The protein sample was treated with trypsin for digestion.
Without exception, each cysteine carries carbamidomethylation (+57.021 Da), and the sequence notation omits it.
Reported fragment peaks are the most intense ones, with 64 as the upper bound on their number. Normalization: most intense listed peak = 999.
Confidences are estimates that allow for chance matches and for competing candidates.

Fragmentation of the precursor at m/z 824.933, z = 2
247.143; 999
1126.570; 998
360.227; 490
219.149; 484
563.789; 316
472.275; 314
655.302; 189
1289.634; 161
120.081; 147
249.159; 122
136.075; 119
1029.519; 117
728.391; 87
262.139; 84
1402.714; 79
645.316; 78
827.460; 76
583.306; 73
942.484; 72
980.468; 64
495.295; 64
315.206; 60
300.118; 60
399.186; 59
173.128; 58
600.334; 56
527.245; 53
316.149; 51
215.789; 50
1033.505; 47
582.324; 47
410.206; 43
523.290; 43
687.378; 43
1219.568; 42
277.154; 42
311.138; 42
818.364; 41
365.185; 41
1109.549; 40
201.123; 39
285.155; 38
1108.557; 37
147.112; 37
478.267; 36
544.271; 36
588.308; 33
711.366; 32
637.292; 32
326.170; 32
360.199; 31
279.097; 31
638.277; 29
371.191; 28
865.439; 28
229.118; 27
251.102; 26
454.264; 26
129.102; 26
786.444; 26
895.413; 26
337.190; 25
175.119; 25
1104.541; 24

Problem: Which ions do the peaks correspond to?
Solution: 120.081 (F immonium), 129.102 (y(1)-H2O), 136.075 (Y immonium), 147.112 (y(1)), 201.123 (internal-ID-CO), 219.149 (a(2)), 229.118 (internal-ID), 247.143 (b(2)), 249.159 (internal-LY-CO), 262.139 (y(2)), 277.154 (internal-LY), 300.118 (internal-PSD), 326.170 (internal-PID), 360.227 (b(3)), 399.186 (internal-PSDV), 454.264 (y(4)-H2O), 472.275 (y(4)), 495.295 (a(4)), 523.290 (b(4)), 527.245 (internal-PSDVQ), 563.789 (y(10)²⁺), 582.324 (y(5)-H2O), 583.306 (y(5)-NH3), 600.334 (y(5)), 645.316 (y(11)²⁺), 655.302 (internal-PSDVQQ), 711.366 (y(6)-NH3), 728.391 (y(6)), 827.460 (y(7)), 942.484 (y(8)), 1029.519 (y(9)), 1108.557 (y(10)-H2O), 1109.549 (y(10)-NH3), 1126.570 (y(10)), 1289.634 (y(11)), 1402.714 (y(12))

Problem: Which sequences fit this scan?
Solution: FVLYPSDVQQPIDK (99%)